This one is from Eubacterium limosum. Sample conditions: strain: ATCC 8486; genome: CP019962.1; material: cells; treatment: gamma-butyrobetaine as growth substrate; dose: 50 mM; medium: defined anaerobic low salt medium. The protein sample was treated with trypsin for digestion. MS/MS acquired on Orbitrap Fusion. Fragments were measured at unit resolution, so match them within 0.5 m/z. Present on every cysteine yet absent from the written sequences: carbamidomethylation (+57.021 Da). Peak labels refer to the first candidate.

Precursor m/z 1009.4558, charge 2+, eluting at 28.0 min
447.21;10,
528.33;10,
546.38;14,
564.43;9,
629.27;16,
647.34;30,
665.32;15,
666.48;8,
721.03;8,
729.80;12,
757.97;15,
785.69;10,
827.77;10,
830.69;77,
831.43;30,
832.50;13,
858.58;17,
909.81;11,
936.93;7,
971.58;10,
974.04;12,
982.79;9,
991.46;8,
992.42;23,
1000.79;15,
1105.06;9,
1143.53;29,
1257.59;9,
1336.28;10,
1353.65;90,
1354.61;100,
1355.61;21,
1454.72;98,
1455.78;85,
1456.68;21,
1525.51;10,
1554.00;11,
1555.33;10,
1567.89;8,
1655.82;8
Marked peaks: y6 at 831.43; y11 at 1353.65; y12 at 1454.72; y15^2 at 909.81; b5 at 564.43; b6 at 665.32; b4-18 at 447.21; b5-18 at 546.38; b6-18 at 647.34; precursor-18^2 at 1000.79; b6 13C at 666.48; y6 13C at 832.50; y12 13C at 1455.78
Candidates:
1. EAYTVTPNPDVYDDYQK (90%)
Elemental formula: C90H128N20O33; Monoisotopic mass: 2016.8953 Da; Precursor mass error: +0.9 ppm; Intensity explained: 47%; Residues whose order the peaks leave open: E1-A2, Y3-V5, P7-V11, Y12-K17